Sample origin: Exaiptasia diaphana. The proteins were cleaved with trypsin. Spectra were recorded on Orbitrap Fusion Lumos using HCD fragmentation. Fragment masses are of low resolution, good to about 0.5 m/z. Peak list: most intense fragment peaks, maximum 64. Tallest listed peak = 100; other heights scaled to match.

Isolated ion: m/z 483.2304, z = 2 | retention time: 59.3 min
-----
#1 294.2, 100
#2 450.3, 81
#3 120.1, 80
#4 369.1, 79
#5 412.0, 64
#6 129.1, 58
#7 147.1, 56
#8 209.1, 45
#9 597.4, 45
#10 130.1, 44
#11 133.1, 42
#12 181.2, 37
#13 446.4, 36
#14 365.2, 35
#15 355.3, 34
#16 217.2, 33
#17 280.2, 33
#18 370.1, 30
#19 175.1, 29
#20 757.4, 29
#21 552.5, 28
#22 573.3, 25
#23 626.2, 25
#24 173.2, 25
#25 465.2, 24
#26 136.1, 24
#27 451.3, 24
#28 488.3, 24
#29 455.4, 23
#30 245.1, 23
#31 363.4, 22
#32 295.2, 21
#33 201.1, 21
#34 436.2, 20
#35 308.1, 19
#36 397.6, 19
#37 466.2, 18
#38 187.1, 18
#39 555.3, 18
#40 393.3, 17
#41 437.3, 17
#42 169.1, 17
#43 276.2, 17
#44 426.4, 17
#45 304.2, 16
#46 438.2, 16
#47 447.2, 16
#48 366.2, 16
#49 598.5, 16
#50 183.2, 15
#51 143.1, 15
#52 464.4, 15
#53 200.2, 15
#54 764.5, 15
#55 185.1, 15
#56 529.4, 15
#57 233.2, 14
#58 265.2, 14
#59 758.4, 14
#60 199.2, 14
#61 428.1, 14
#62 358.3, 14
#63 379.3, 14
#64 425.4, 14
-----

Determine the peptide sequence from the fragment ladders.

The precursor at m/z 483.2304, charge 2+, has a neutral mass of 964.446 Da.

y-ion ladder, read starting at the C-terminus, from H2O plus a proton (19.018):
y1 147.1: +128.1 = K/Q
y2 294.2: +147.1 = F
y3 393.3: +99.1 = V
y4 450.3: +57.0 = G
y5 597.4: +147.1 = F
y6 757.4: +160.0 = C(+57.02)
Gap from the last y ion to MH+: 208.1 = a gap that fits A + H (order open)

With a proton (1.007) as the starting point, the b ladder from the N-terminus reads:
b2 209.1: +208.1 = a gap that fits A + H (order open)
b3 369.1: +160.0 = C(+57.02)
b5 573.3: +204.2 = a gap that fits F + G, or G + M(+15.99) (order open)
From the last b ion to the whole peptide (MH+ - H2O): 374.1 = an unread stretch

That gives <208.1>C(cam)FGVF(K/Q); these steps do not settle the rest.

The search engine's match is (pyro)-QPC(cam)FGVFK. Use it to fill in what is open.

- (pyro)-QP: calculated 208.085, observed 208.1
Calculated mass 964.448 Da; observed 964.446 Da.

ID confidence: near certain
Ions assigned:
120.1: imm. F
129.1: y1-H2O
147.1: y1
181.2: a2
209.1: b2
276.2: y2-H2O
294.2: y2
369.1: b3
379.3: y6²⁺
393.3: y3
450.3: y4
451.3: y4 M+1
573.3: b5
597.4: y5
598.5: y5 M+1
757.4: y6
758.4: y6 M+1